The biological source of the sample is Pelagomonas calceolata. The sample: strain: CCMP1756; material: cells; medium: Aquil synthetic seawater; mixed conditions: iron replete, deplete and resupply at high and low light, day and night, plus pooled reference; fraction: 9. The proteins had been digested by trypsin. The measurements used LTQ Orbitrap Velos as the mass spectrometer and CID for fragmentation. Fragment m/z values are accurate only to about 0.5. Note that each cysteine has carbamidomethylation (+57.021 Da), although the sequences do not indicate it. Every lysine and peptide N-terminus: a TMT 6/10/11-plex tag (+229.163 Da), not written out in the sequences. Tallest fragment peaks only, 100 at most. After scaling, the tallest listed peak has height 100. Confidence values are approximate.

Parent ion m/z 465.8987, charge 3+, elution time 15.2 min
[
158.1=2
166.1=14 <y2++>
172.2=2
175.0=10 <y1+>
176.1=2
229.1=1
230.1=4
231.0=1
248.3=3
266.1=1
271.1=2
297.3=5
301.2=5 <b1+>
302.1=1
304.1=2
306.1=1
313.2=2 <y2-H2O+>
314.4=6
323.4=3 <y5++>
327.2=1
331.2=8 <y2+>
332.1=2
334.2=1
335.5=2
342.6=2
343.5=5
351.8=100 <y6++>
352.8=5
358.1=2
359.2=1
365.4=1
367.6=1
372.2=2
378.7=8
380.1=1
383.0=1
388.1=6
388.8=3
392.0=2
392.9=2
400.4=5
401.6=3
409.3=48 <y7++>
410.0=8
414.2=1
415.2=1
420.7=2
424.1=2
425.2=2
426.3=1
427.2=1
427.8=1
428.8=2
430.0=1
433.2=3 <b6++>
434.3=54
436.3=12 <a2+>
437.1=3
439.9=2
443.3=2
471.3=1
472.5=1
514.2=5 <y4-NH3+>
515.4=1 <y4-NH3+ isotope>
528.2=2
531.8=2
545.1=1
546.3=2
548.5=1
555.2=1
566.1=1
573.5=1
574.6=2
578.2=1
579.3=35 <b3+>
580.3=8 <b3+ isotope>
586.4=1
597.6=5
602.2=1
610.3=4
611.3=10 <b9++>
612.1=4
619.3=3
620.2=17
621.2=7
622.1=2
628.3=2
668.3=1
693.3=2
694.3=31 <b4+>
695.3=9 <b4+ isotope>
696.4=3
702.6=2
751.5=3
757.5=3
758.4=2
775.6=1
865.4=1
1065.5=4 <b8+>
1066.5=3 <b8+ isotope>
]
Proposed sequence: AYDDGNAERR
Probability correct: 99%
Alternatives: n/a
Modifications: only the fixed ones | Molecular formula: C54[13C]4H91N18[15N]O21 | Monoisotopic mass: 1394.6741 Da | Error: +0.1 ppm | Share of listed intensity explained: 55% | Backbone bonds with an ion: 7 of 9 | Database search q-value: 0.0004 | Neutral mass: 1394.674 Da